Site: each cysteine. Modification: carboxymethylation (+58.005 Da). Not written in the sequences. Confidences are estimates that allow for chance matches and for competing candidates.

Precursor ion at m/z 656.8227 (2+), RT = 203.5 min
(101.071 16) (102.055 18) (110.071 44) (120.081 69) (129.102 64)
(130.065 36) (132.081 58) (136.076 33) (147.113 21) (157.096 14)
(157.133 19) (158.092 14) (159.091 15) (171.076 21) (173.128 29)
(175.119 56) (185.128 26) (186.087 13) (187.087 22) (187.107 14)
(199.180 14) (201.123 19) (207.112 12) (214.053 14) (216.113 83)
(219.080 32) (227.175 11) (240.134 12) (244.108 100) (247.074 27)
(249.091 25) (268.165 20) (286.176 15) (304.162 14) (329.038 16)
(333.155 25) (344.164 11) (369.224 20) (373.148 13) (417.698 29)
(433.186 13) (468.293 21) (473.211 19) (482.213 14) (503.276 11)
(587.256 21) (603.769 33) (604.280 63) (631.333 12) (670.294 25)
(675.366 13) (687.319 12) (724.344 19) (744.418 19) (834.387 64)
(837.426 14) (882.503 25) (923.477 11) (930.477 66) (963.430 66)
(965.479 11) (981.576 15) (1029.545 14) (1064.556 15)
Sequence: TM[Oxidation]VQLGICAFR
Match confidence: 90%
Modified residues: oxidation on M2
Chemical formula: C56H93N15O17S2
Mass error: -0.5 ppm
Explained intensity: 14%
Order not fixed by the main ion series: T1-M2, G6-F10
Explained peaks:
175.119  y1
724.344  y6
837.426  y7
965.479  y8
1064.556  y9
249.091  b2
158.092  y1-NH3
101.071  Q immonium
120.081  F immonium

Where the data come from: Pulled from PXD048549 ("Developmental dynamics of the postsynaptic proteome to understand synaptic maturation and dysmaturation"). Species listed for the study: Callithrix jacchus and Mus musculus. The study tracks how the protein composition of the postsynaptic density changes during brain development in mice (2 to 12 weeks) and common marmosets (0 to 24 months) using label-free proteomics of purified postsynaptic density fractions. This dataset holds a single marmoset brain run, so it supports no within-dataset comparison. Protease for the digest: trypsin. The measurements used Q Exactive HF-X as the mass spectrometer and HCD for fragmentation.